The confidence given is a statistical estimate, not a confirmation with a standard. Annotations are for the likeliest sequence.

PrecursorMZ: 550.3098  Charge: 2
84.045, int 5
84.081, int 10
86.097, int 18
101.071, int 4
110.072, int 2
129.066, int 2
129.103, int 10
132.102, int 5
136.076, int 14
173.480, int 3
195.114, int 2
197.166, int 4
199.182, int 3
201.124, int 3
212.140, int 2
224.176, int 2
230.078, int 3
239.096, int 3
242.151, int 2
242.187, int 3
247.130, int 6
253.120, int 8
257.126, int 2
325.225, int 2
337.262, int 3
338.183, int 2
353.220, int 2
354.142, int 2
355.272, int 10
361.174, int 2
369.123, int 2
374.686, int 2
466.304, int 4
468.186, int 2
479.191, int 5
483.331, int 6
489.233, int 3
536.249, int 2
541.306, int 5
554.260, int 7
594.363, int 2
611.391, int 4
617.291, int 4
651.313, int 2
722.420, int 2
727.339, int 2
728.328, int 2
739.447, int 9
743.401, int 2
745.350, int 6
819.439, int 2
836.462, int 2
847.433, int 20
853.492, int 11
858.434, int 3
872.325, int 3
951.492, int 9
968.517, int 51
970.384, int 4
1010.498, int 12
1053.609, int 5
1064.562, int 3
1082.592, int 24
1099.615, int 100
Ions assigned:
mz,ion
84.045,Q-NH3 immonium
84.081,K-NH3 immonium
86.097,L/I immonium
101.071,Q immonium
132.102,y1
224.176,b2-H2O
242.187,b2
247.130,y2
337.262,b3-H2O
355.272,b3
361.174,y3
466.304,b4-NH3
483.331,b4
489.233,y4
541.306,precursor-H2O++
594.363,b5-NH3
611.391,b5
617.291,y5
722.420,b6-NH3
727.339,y6-H2O
728.328,y6-NH3
739.447,b6
745.350,y6
836.462,b7-NH3
853.492,b7
858.434,y7
951.492,b8-NH3
968.517,b8
1099.615,precursor
Putative peptide: KLLQQQNDI (99%)
Formula: C47H82N14O16
Calculated mass: 1098.6033 Da
Mass error: +1.6 ppm
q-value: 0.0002
From protein: E3 ubiquitin-protein ligase TRIM33 (TRIM33, Q9UPN9)
Position in protein: 394-402
Further peaks fit a co-eluting peptide: SLHSEPPVYA, 2+, precursor 550.28. Ions: b2 201.124, y2 253.120, b3 338.183, b5 554.260, b6 651.313, b8 847.433, b9 1010.498

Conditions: Sample source (organism): Homo sapiens. Recorded for this sample: run type: fraction series; strain: SK-N-MC expressing HLA-A*02:01; material: cells; health: Ewing sarcoma; treatment: untreated; extract: HLA class I peptides (bb7.2 immunoprecipitation); fraction: 4. Enzyme field: none; sample not digested. Note that the instrument was Orbitrap Fusion.